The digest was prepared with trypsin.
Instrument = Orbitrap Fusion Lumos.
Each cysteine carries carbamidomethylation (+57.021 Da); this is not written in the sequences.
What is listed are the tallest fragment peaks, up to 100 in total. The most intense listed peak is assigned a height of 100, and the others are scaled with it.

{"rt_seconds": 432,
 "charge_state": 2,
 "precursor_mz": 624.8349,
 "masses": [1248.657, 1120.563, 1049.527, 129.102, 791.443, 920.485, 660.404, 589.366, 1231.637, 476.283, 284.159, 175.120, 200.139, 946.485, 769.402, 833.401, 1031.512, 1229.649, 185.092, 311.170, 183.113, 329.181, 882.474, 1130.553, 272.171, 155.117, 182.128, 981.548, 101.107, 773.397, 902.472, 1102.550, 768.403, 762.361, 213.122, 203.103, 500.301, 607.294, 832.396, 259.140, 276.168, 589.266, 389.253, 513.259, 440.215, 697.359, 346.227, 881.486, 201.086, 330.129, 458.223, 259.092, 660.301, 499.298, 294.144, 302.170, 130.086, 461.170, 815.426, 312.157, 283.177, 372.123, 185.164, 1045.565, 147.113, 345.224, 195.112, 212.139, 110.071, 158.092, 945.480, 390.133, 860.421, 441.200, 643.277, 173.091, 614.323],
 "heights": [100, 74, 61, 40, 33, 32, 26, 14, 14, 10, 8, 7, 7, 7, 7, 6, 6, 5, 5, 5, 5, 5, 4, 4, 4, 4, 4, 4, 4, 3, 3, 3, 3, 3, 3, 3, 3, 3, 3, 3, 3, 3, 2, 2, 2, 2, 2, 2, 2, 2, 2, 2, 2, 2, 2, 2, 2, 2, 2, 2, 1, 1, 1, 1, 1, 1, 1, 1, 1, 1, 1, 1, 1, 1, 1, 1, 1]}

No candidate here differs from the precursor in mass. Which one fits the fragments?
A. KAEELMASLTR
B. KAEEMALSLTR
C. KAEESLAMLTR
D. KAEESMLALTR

(B)

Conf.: near certain
Fragment matches:
175.12 y1+
276.17 y2+
389.25 y3+
476.28 y4+
589.37 y5+
660.40 y6+
791.44 y7+
920.49 y8+
1049.53 y9+
1120.56 y10+
200.14 b2+
329.18 b3+
458.22 b4+
589.27 b5+
660.30 b6+
860.42 b8+
158.09 y1-NH3+
259.14 y2-NH3+
902.47 y8-H2O+
1031.51 y9-H2O+
1102.55 y10-H2O+
182.13 b2-H2O+
183.11 b2-NH3+
311.17 b3-H2O+
312.16 b3-NH3+
440.22 b4-H2O+
441.20 b4-NH3+
643.28 b6-NH3+
101.11 a1+
1248.66 precursor+
173.09 internal AE-CO
201.09 internal AE
259.09 internal EE
284.16 internal SLT-H2O
302.17 internal SLT
330.13 internal AEE
372.12 internal EEM-H2O
390.13 internal EEM
461.17 internal AEEM